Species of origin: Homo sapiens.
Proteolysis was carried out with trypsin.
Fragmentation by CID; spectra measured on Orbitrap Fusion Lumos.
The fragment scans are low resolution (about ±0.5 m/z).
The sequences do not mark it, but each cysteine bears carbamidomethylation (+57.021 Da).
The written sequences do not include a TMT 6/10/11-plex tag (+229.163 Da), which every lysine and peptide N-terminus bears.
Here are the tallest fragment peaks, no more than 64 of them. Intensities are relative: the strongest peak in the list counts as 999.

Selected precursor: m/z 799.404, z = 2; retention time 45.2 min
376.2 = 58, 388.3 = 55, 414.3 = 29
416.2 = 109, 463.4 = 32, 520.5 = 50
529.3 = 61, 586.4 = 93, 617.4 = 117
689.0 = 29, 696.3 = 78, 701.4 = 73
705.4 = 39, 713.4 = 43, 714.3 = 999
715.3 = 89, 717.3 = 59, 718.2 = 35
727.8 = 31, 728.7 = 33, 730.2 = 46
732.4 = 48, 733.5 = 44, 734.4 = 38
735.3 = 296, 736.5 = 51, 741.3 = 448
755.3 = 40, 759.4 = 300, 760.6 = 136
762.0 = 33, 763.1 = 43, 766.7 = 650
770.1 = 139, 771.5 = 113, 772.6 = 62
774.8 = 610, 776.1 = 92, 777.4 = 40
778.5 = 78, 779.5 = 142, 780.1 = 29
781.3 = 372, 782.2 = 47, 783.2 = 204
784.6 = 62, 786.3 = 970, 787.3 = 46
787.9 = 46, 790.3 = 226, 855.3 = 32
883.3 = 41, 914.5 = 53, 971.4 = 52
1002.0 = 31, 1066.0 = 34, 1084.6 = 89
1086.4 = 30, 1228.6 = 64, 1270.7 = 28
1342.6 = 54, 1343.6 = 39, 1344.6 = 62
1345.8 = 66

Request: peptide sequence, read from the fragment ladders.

At charge 2+, a precursor m/z of 799.404 gives a neutral mass of 1596.793 Da.

y ladder from the C-terminus, baseline water + proton = 19.018:
y1 376.2: +357.2 = K(+229.16)
y2 463.4: +87.2 = S
y3 520.5: +57.1 = G
y4 617.4: +96.9 = P
y5 714.3: +96.9 = P
Gap from the last y ion to MH+: 883.5 = an unresolved gap

The b series is read from the N-terminus and starts from a proton (1.007):
b? 416.2: +415.2 = a gap that could be W, or A + D, or E + G, or S + V, after taking off the terminal +229.16
b? 529.3: +113.1 = L/I
b? 586.4: +57.1 = G
b? 717.3: +130.9 = M

Joining the ladders at b 717.3 and y 714.3: 167.2 = an unresolved gap

Putting the steps together: [gap 415.2]LGM[gap 167.2]PPGSK. This is not a full sequence. Any L could be I.

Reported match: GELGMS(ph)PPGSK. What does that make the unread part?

415.2 Da is (tmt)-GE, whose residues add up to 415.227.
167.2 Da is S(ph), whose residues add up to 166.998.
Total: 1596.799 Da calculated, 1596.793 Da from the precursor.

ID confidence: 0.99
Assignments: [(714.3, "y5"), (786.3, "b6-H3PO4"), (790.3, "precursor-H2O²⁺"), (783.2, "y6-H3PO4"), (617.4, "y4"), (416.2, "b2"), (586.4, "b4"), (1084.6, "y9-H3PO4"), (715.3, "y5 iso1"), (529.3, "b3"), (717.3, "b5"), (376.2, "y1"), (388.3, "a2"), (914.5, "y7-H3PO4"), (971.4, "y8-H3PO4"), (520.5, "y3"), (787.3, "b6-H3PO4 iso1"), (883.3, "b7-H3PO4"), (718.2, "b5 iso1"), (463.4, "y2")]